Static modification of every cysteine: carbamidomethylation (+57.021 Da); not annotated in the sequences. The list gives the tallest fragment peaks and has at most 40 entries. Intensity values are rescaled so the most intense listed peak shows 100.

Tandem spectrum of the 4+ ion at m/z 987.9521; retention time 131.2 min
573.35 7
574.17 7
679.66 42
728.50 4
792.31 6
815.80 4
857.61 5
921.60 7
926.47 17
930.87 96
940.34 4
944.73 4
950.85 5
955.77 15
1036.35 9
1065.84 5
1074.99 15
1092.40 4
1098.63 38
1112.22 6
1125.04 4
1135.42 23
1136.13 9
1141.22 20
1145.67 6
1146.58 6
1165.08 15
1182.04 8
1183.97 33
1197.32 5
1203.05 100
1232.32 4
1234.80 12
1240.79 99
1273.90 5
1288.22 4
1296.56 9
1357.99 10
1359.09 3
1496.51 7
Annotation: y10 = 1145.67; y10 2+ = 573.35; y12 2+ +PD = 679.66; y15 2+ +IQD = 857.61; y18 2+ +TEW = 1065.84; y23 3+ = 921.60; y26 2+ +AGT = 1496.51; y27 3+ +D = 1036.35; y29 3+ +AD = 1098.63; y30 3+ +Q = 1141.22; y32 3+ +GA = 1183.97; b8 = 728.50; b24 2+ = 1296.56; b10-H2O = 940.34
Candidate: MVLGGAQADDAGTYHCTATEWIQDPDGSWAQIAEKR
Certainty: 90%
Runners-up: none close
Modified residues: only the fixed ones | Error: -1.3 ppm | Share of listed intensity explained: 29% | Backbone bonds with an ion: 11 of 35 | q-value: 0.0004 | Protein: Immunoglobulin superfamily member 8 (IGSF8, F1MTR4) | Position in protein: 252-287 | Observed mass: 3947.779 Da | Order not shown by the fragments: M1-G4, G5-A6, A11-T13, Y14-A18, T19-W21, I22-D24, P25-D26, G27-R36

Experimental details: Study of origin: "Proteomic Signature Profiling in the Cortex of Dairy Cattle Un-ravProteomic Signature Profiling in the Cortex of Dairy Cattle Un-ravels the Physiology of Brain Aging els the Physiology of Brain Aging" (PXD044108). The biological material was derived from Bos taurus. Sample conditions: material: brain cortex; health: healthy; treatment: aged (16-24 years). Enzymatic digestion was performed using trypsin. Acquired on LTQ Orbitrap with CID. Low-resolution MS/MS; allow 0.5 m/z on fragment masses.